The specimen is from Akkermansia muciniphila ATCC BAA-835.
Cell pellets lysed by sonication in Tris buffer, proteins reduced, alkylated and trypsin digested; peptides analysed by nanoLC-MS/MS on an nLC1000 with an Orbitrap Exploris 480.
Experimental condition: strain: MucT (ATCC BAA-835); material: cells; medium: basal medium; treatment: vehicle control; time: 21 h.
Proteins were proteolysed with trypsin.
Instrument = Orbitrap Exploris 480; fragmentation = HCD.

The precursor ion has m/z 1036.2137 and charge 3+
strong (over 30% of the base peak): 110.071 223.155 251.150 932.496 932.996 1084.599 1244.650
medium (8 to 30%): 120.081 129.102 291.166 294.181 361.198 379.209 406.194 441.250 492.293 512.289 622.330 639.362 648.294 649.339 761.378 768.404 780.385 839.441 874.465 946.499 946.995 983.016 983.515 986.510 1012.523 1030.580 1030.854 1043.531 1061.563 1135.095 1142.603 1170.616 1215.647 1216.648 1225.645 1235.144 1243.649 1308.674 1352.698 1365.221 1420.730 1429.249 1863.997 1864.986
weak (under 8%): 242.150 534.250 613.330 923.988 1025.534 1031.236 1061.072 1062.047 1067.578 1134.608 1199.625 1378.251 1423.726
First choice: HIQLFEAFGVTPPVFAHMPLILNQDGSK, probability 99%
Elemental formula: C145H220N36O38S; Theoretical neutral mass: 3105.6110 Da; Error: +2.7 ppm; Intensity explained: 82%; Cleavages seen: 20 of 27; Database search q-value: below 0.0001; Source protein: Glutamate--tRNA ligase (gltX, B2UN91); Taxon: Akkermansia muciniphila
Assigned peaks: y3 = 291.166; y4 = 406.194; y5 = 534.250; y6 = 648.294; y7 = 761.378; y8 = 874.465; y10 = 1084.599; y11 = 1215.647; y12 = 1352.698; y13 = 1423.726; y17(2+) = 932.496; y18(2+) = 983.016; y20(2+) = 1061.072; b2 = 251.150; b3 = 379.209; b4 = 492.293; b5 = 639.362; b6 = 768.404; b7 = 839.441; b8 = 986.510; b9 = 1043.531; b10 = 1142.603; b11 = 1243.649; b11(2+) = 622.330; b17(2+) = 946.499; y1-H2O = 129.102; y10-NH3 = 1067.578; y17-NH3(2+) = 923.988; b3-H2O = 361.198; b11-H2O = 1225.645; b13-NH3 = 1420.730; a2 = 223.155; int(IQ) = 242.150; int(PPV) = 294.181; int(PPVF) = 441.250; int(PPVFA) = 512.289; immonium H = 110.071; immonium F = 120.081; y17(2+) isotope = 932.996; b17(2+) isotope = 946.995; y18(2+) isotope = 983.515; y11 isotope = 1216.648; b11 isotope = 1244.650